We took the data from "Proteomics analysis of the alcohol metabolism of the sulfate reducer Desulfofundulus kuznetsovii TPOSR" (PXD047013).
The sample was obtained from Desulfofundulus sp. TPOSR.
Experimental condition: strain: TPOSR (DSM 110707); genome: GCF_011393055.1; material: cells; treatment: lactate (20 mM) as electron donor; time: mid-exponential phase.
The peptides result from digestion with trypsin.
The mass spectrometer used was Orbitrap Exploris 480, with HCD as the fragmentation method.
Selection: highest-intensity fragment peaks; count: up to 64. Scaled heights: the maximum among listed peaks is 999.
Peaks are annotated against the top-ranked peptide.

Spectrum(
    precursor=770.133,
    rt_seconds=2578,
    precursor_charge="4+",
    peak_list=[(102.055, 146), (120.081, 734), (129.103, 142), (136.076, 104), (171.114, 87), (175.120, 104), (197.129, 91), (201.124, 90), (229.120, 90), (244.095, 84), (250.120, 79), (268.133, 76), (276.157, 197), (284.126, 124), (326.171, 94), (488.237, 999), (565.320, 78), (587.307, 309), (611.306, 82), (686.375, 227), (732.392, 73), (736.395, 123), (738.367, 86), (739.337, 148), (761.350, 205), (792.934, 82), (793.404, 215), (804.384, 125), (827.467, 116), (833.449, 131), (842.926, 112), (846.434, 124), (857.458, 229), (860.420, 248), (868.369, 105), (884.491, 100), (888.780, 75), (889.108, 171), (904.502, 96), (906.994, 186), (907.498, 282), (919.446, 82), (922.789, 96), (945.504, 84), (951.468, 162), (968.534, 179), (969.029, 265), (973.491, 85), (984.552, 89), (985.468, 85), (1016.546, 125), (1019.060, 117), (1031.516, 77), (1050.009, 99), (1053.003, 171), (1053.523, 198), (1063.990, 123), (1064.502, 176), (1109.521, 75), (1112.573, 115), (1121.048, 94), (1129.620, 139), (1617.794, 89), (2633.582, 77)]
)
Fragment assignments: imm E = 102.055, imm F = 120.081, y_1-H2O = 129.103, int(AGD) = 244.095, y_2 = 276.157, int(EVP) = 326.171, y_4 = 488.237, y_5 = 587.307, y_6 = 686.375, b_8 = 761.350, y_14^2+ = 793.404, y_7 = 833.449, y_15^2+ = 842.926, b_9 = 860.420, y_24^3+ = 888.780, y_24^3+ 13C = 889.108, a_10 = 945.504, y_26^3+ = 951.468, b_10 = 973.491, b_20^2+ = 985.468, y_19^2+ = 1053.003
Plausible peptides:
* AGPSTPVEVLGFSEVPHAGDQFFVVPDEK, carrying a sodium ion in place of a proton (+21.982 Da) at an undetermined site - low